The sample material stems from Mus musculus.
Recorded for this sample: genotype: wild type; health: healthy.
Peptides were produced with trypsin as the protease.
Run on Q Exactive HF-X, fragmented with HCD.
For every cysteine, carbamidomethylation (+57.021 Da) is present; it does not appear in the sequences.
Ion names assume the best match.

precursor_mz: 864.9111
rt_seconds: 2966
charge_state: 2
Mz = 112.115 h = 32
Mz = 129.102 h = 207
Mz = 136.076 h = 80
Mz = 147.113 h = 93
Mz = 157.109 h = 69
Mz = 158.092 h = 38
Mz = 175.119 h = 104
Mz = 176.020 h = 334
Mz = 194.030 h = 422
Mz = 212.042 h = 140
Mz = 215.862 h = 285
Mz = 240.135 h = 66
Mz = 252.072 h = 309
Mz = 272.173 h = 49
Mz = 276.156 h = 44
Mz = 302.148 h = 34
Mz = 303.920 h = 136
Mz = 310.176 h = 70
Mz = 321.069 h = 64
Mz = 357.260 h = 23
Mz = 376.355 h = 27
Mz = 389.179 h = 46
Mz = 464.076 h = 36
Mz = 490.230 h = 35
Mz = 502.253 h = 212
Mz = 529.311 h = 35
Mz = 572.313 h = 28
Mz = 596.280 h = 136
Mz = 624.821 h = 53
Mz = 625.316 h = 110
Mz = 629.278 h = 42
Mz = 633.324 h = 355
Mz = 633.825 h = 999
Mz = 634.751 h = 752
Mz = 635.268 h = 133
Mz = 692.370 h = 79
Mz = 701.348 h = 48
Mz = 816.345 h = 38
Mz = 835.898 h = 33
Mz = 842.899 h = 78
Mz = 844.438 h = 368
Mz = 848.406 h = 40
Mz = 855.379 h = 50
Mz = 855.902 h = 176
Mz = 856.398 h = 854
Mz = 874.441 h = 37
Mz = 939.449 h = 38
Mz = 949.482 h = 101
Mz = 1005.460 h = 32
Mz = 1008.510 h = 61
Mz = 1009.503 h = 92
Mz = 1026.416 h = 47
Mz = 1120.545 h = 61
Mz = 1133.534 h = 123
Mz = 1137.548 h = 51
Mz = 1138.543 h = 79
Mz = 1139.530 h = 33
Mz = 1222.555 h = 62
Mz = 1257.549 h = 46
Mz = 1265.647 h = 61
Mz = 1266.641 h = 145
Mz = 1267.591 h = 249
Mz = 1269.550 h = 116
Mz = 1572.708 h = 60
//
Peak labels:
  175.12 y(1) +R
  874.44 y(9)
  1133.53 y(11) +QM
  1572.71 y(14) +FYE
  596.28 b(4)
  855.38 b(6) +QM
  1222.56 b(10)
  157.11 y(1)-H2O
  158.09 y(1)-NH3
  302.15 y(3)-NH3
  389.18 y(4)-NH3
  490.23 y(5)-NH3
  855.90 precursor-H2O^2
  856.40 precursor-NH3^2
  136.08 imm. Y
ID: RFYEQMNGPVTSGSR
Chance of being right: 0.90
Also possible: none found
Mods: none
Elemental formula: C73H113N23O24S
Precursor mass error: +1.6 ppm
Explained intensity: 22%
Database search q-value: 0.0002
Measured neutral mass: 1727.808 Da
Order not fixed by the main ion series: F2-E4, Q5-M6, N7-V10, T11-S14